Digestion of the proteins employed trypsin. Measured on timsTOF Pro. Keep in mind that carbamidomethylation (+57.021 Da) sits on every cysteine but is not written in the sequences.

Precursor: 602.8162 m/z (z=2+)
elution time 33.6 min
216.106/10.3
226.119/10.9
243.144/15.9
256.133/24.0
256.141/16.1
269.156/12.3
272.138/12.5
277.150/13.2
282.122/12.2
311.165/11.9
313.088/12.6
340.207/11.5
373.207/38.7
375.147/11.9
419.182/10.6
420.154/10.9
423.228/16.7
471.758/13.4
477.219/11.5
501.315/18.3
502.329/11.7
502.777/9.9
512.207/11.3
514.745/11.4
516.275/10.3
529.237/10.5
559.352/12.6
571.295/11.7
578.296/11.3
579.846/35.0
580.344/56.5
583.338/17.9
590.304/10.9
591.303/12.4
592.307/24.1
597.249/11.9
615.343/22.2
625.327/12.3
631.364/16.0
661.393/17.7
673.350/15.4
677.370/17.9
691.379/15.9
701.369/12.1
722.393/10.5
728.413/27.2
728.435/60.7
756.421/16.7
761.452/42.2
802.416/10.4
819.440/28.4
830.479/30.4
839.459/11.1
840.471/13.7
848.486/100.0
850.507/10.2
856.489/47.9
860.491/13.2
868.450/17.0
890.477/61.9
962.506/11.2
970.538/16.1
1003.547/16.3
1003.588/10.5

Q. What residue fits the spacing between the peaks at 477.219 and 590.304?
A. Here the gap is 113.085, a match for leucine or isoleucine (L/I) with its residue mass of 113.084.

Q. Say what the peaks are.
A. 373.207 (y3 +PEK), 615.343 (y5 +NK), 728.435 (y6 +L), 856.489 (y7 +Q), 1003.547 (y8 +F), 477.219 (b4), 590.304 (b5 +L), 839.459 (y7-NH3)

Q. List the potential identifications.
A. SNFQLNKPEK
Match confidence: 99%

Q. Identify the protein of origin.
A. GPI transamidase component PIG-S homolog (gpi17, Q10351), residues 60 to 69.

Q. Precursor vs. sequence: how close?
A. A theoretical m/z of 602.8197 puts the error at -5.8 ppm.